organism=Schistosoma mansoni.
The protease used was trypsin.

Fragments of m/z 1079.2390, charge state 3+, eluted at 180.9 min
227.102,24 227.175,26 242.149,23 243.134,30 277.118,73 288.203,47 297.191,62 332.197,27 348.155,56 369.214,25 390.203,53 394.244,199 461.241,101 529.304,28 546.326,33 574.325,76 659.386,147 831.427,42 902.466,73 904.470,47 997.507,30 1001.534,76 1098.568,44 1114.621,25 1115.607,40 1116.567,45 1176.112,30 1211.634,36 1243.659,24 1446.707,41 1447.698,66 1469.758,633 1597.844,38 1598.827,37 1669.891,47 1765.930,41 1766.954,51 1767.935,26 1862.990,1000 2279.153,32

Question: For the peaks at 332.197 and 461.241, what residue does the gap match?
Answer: Delta = 129.044; match: glutamate (E) (residue mass 129.043).

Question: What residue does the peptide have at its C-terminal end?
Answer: Arginine (R)

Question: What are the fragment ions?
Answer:
288.203,y2
659.386,y6
831.427,y8
902.466,y9
1001.534,y10
1114.621,y11
1243.659,y12
1469.758,y14
1597.844,y15
1765.930,y17
1862.990,y18
2279.153,y22
332.197,b3
461.241,b4
574.325,b5
1766.954,b17
546.326,a5
227.102,internal EP
227.175,internal LI
242.149,internal IQ
243.134,internal EL
277.118,internal FE
297.191,internal PAK
348.155,internal AFE
390.203,internal FEL
394.244,internal PPAK

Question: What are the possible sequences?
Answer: LAFELIQAAGMVEPPAKPEEIVAGDSNAVLR 0.99

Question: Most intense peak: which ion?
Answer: Identity of m/z 1862.990: y18 - the last 18 residues (PPAKPEEIVAGDSNAVLR), charge 1+.

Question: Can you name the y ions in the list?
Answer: y2, y6, y8, y9, y10, y11, y12, y14, y15, y17, y18 and y22.

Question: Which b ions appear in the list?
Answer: b3, b4, b5 and b17.